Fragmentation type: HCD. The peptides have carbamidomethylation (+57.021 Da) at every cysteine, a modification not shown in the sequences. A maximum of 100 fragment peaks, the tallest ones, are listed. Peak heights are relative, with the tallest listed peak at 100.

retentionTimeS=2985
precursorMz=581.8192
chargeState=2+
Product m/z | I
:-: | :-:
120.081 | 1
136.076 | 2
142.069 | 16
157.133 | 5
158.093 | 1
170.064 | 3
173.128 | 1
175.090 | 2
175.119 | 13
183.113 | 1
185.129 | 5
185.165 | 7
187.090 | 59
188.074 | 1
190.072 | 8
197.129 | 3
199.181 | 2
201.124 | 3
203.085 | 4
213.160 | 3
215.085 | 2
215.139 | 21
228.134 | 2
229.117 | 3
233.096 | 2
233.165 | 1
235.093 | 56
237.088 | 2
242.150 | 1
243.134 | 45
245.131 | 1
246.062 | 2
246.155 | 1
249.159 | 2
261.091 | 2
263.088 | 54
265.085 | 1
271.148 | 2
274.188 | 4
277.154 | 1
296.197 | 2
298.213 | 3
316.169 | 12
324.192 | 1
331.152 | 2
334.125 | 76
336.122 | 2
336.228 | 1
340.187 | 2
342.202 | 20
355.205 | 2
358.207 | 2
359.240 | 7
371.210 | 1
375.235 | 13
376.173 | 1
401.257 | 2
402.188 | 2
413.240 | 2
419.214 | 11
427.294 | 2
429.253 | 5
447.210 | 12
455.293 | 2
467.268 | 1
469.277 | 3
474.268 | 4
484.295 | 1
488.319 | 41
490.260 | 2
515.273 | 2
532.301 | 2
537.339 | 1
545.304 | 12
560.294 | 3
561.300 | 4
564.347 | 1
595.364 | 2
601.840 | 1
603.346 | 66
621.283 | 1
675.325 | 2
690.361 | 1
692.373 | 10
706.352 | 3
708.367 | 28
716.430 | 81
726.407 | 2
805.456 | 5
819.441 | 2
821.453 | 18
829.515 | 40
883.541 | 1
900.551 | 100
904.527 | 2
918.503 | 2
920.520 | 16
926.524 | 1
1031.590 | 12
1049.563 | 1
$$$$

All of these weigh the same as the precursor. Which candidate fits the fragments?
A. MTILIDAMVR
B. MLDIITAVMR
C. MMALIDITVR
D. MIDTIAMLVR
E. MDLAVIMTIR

C (MMALIDITVR).

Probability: 99%
Fragment annotation: 175.119 is y1, 274.188 is y2, 375.235 is y3, 488.319 is y4, 603.346 is y5, 716.430 is y6, 829.515 is y7, 900.551 is y8, 1031.590 is y9, 263.088 is b2, 334.125 is b3, 447.210 is b4, 560.294 is b5, 675.325 is b6, 158.093 is y1-NH3, 358.207 is y3-NH3, 235.093 is a2, 419.214 is a4, 532.301 is a5, 157.133 is internal AL-CO, 173.128 is internal TV-CO, 175.090 is internal MA-CO, 183.113 is internal TV-H2O, 185.129 is internal AL, 197.129 is internal IT-H2O, 201.124 is internal TV, 203.085 is internal MA, 215.139 is internal IT, 229.117 is internal ID, 298.213 is internal ALI, 316.169 is internal MAL, 342.202 is internal LID, 413.240 is internal ALID, 429.253 is internal MALI